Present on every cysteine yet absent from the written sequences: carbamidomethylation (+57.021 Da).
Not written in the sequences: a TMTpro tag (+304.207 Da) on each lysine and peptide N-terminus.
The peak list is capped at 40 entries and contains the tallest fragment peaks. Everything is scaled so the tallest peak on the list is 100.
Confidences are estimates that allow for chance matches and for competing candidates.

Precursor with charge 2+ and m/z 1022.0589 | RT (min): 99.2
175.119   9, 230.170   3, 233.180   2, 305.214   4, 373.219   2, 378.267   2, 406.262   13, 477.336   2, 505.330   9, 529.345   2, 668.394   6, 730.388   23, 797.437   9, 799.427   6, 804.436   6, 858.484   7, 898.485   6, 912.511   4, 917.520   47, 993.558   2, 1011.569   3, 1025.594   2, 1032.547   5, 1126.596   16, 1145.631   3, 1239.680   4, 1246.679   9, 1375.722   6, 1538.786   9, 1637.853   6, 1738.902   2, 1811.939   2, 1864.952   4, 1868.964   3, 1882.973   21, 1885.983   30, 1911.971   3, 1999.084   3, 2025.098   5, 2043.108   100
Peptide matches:
1. TVYETLDIGW[+31.9898]QLLR - 0.90
Modified residues: dioxidation on W10 | Monoisotopic mass: 2042.1009 Da | Precursor mass error: +1.2 ppm | Intensity explained: 75% | Backbone bonds with an ion: 10 of 13 | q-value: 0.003 | From protein: V-type proton ATPase subunit B, brain isoform (Atp6v1b2, P62815) | Neutral mass: 2042.103 Da
Identified fragments: y1 175.119, y4 529.345, y6 804.436, y7 917.520, y8 1032.547, y9 1145.631, y10 1246.679, y11 1375.722, y12 1538.786, y13 1637.853, b1 406.262, b2 505.330, b3 668.394, b4 797.437, b5 898.485, b6 1011.569, b7 1126.596, b8 1239.680, y5-NH3 730.388, b6-H2O 993.558, a1 378.267, a2 477.336, parent 2043.108, cleaved tag 305.214

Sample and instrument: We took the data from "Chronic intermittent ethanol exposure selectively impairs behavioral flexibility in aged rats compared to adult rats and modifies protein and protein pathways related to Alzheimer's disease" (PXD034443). Biological source: Rattus norvegicus. Sample details: material: hippocampus; time: aged (70 weeks old at start); tmt mix: ethanol gavage and water gavage rats; fraction: 11. Proteolysis was carried out with trypsin. Instrument for these spectra: Q Exactive HF.